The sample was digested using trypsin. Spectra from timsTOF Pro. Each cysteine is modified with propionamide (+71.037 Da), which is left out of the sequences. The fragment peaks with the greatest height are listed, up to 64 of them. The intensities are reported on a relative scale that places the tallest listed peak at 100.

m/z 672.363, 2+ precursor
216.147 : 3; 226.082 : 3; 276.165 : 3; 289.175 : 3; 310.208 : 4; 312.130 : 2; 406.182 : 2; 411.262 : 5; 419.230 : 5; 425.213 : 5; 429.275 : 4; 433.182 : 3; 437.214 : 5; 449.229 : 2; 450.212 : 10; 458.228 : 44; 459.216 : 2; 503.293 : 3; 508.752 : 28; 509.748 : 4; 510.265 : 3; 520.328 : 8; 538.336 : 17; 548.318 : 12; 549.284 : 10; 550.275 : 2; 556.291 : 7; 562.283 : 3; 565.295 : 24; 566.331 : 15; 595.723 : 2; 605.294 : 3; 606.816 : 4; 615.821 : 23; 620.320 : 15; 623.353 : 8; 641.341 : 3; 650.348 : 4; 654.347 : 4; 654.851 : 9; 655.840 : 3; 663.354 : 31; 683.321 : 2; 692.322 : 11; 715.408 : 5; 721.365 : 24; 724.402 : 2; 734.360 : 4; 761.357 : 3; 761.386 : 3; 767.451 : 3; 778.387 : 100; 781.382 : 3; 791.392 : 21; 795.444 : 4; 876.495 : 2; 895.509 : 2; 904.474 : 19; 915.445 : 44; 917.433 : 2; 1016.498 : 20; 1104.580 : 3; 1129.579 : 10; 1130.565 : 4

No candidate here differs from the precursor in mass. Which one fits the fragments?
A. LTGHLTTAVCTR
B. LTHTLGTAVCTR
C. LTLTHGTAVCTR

C fits best. Matched ions (b and y): 11 for A, 13 for B and 18 for C.

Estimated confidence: 99%
Assignments: 276.165: y_2, 310.208: b_3-H2O, 411.262: b_4-H2O, 429.275: b_4, 433.182: y_3-NH3, 449.229: y_8-H2O++, 450.212: y_3, 458.228: y_8++, 508.752: y_9++, 538.336: a_5, 548.318: b_5-H2O, 549.284: y_4, 556.291: y_10-H2O++, 565.295: y_10++, 566.331: b_5, 606.816: y_11-H2O++, 615.821: y_11++, 620.320: y_5, 623.353: b_6, 663.354: p-H2O++, 721.365: y_6, 724.402: b_7, 761.357: y_7-NH3, 778.387: y_7, 795.444: b_8, 876.495: b_9-H2O, 915.445: y_8, 1016.498: y_9, 1129.579: y_10